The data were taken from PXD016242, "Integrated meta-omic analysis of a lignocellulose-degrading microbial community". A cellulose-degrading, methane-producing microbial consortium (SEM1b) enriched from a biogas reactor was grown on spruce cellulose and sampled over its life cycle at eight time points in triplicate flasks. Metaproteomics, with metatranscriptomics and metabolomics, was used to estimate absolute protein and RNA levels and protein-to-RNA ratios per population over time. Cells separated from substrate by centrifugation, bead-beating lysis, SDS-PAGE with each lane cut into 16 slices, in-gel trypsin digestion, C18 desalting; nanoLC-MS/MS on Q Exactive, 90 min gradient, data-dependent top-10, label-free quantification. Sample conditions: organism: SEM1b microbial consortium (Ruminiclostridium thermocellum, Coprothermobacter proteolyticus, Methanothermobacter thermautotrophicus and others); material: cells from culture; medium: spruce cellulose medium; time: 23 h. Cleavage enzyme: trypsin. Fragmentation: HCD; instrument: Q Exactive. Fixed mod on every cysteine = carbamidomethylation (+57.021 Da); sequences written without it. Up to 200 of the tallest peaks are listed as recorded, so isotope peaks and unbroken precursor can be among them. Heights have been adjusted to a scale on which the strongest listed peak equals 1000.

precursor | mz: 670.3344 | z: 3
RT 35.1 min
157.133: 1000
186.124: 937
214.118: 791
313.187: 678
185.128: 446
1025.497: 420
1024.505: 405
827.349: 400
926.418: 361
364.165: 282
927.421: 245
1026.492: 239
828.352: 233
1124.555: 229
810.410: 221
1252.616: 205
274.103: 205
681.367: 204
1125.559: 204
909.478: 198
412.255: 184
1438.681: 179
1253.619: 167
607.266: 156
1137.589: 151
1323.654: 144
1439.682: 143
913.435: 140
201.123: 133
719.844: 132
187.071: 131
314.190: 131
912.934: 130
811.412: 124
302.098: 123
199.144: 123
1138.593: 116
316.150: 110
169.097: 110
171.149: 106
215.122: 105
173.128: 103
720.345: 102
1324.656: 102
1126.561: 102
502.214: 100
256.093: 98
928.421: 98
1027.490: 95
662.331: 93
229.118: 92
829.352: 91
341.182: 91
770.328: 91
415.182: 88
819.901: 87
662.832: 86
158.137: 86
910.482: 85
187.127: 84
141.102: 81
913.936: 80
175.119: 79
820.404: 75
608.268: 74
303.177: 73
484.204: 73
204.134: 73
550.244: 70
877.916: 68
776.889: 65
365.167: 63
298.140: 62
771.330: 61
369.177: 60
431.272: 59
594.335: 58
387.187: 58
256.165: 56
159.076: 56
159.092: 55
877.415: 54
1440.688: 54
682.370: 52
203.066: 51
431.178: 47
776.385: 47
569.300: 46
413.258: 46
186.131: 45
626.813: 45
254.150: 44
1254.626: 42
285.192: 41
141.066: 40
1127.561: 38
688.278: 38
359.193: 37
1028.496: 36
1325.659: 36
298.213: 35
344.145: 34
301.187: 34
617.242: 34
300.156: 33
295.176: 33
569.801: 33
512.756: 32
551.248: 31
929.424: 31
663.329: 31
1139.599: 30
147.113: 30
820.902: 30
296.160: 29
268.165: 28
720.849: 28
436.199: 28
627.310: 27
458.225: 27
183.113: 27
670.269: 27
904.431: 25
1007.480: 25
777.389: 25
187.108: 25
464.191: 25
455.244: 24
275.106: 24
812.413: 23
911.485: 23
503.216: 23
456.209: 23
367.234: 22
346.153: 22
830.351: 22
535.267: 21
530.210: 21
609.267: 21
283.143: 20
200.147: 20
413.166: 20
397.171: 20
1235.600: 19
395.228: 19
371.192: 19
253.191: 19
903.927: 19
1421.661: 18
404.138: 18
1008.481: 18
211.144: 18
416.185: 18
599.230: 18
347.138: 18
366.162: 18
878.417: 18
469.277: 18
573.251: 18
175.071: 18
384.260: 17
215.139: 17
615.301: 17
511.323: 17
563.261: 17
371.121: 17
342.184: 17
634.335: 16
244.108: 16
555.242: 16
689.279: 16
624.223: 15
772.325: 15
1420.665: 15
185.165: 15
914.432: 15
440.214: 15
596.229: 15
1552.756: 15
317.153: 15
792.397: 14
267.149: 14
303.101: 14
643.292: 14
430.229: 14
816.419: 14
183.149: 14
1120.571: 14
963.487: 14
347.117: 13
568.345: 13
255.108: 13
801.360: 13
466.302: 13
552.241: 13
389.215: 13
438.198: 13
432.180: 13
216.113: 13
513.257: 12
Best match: AIADSLDADIDVESYKQR (prob. 0.99)
Error: +3.2 ppm
Intensity explained: 44%
Bond coverage: 16 of 17
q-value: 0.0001
Protein: Aminotransferase (Cthe_0580, A3DCY7)
Location: 292-309
Species: Acetivibrio thermocellus
Order not shown by the fragments: A1-I2
Peaks accounted for: 157.133: a2, 158.137: a2 M+1, 175.119: y1, 185.128: b2, 186.131: b2 M+1, 256.093: int(ADS-H2O), 256.165: b3, 274.103: int(ADS), 275.106: int(ADS) M+1, 298.140: int(DSL-H2O), 300.156: int(IAD), 302.098: int(DAD), 303.101: int(DAD) M+1, 303.177: y2, 316.150: int(DSL), 317.153: int(DSL) M+1, 344.145: int(DID), 371.192: b4, 387.187: int(IADS), 413.258: y3-H2O, 415.182: int(LDAD), 416.185: int(LDAD) M+1, 430.229: a5, 431.178: int(DSLD), 431.272: y3, 432.180: int(DSLD) M+1, 440.214: b5-H2O, 455.244: y7++, 458.225: b5, 512.756: y8++, 513.257: y8++ M+1, 569.300: y9++, 569.801: y9++ M+1, 594.335: y4, 626.813: y10++, 627.310: y10++ M+1, 662.331: y11++, 662.832: y11++ M+1, 663.329: y11++ M+2, 681.367: y5, 682.370: y5 M+1, 719.844: y12++, 720.345: y12++ M+1, 720.849: y12++ M+2, 776.385: y13++, 776.889: y13++ M+1, 777.389: y13++ M+2, 792.397: y6-H2O, 810.410: y6, 811.412: y6 M+1, 812.413: y6 M+2, 819.901: y14++, 820.404: y14++ M+1, 820.902: y14++ M+2, 877.415: y15++, 877.916: y15++ M+1, 878.417: y15++ M+2, 903.927: y16-H2O++, 904.431: y16-H2O++ M+1, 909.478: y7, 910.482: y7 M+1, 911.485: y7 M+2, 912.934: y16++, 913.435: y16++ M+1, 913.936: y16++ M+2, 914.432: y16++ M+3, 1007.480: y8-NH3, 1008.481: y8-NH3 M+1, 1024.505: y8, 1120.571: y9-NH3, 1137.589: y9, 1138.593: y9 M+1, 1139.599: y9 M+2, 1235.600: y10-NH3, 1252.616: y10, 1253.619: y10 M+1, 1254.626: y10 M+2, 1323.654: y11, 1324.656: y11 M+1, 1325.659: y11 M+2, 1420.665: y12-H2O, 1421.661: y12-NH3, 1438.681: y12, 1439.682: y12 M+1, 1440.688: y12 M+2
Likely interfering peptide: NVVVVGYGWCGK, 2+, precursor 669.34. Ions: 147.113: y1, 204.134: y2, 214.118: b2, 313.187: b3, 364.165: y3, 412.255: b4, 511.323: b5, 550.244: y4, 568.345: b6, 607.266: y5, 770.328: y6, 827.349: y7, 926.418: y8, 1124.555: y10